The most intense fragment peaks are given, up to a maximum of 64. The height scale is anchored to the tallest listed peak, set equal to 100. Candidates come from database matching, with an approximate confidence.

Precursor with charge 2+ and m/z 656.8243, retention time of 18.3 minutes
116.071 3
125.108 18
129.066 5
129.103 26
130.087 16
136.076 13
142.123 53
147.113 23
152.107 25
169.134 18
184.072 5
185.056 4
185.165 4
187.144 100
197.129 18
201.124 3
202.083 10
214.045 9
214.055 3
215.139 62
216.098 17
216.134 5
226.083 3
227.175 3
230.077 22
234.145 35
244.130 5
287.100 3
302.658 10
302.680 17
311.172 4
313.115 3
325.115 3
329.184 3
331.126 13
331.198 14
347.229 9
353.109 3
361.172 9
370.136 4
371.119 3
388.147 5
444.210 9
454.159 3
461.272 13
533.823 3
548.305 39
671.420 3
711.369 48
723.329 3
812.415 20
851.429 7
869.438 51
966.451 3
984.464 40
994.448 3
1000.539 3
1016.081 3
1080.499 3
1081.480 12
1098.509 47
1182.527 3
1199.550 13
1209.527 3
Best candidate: LTNDGTYSNLSK
How sure: high
Could also be: none found
Modified residues: none
Chemical formula: C55H89N15O22
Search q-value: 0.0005
Precursor neutral mass: 1311.634 Da
Ions assigned: y1-H2O = 129.103 | y1-NH3 = 130.087 | immonium Y = 136.076 | y1 = 147.113 | int SN-H2O = 184.072 | a2 = 187.144 | b2-H2O = 197.129 | int LS = 201.124 | int SN = 202.083 | b2 = 215.139 | int TN = 216.098 | y2-H2O = 216.134 | int ND = 230.077 | y2 = 234.145 | int NDG = 287.100 | b3-H2O = 311.172 | int TND-H2O = 313.115 | b3 = 329.184 | int TND = 331.126 | y3 = 347.229 | int TNDG = 388.147 | b4 = 444.210 | y4 = 461.272 | y5 = 548.305 | y6 = 711.369 | y7 = 812.415 | y8-H2O = 851.429 | y8 = 869.438 | y9-H2O = 966.451 | y9 = 984.464 | y10-H2O = 1080.499 | y10-NH3 = 1081.480 | y10 = 1098.509 | y11-NH3 = 1182.527 | y11 = 1199.550

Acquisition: The peptides come from proteins digested with trypsin. The instrument was Q Exactive HF, and the fragmentation method was HCD.